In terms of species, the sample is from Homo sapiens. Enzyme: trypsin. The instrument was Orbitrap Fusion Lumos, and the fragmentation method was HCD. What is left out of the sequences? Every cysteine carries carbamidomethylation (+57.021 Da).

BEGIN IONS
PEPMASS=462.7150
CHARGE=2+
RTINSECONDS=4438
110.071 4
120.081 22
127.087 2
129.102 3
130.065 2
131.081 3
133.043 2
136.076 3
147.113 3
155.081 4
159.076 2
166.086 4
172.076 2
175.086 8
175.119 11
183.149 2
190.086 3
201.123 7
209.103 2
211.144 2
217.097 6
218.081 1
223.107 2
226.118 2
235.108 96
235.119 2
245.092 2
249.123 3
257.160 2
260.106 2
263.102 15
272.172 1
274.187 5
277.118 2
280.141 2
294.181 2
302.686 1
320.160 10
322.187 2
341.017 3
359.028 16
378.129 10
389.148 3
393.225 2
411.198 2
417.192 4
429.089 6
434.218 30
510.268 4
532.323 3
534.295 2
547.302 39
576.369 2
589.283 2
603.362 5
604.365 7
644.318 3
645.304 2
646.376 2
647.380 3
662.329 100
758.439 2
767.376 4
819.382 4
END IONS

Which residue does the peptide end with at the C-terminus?
Arginine, R.

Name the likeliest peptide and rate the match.
DFDICVR, secure

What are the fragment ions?
immonium F (120.081), immonium C(cam) (133.043), y1 (175.119), a2 (235.108), b2-H2O (245.092), y2-NH3 (257.160), int CV (260.106), b2 (263.102), y2 (274.187), b3 (378.129), int DIC (389.148), y3-NH3 (417.192), y3 (434.218), y4 (547.302), y5-H2O (644.318), y5-NH3 (645.304), y5 (662.329)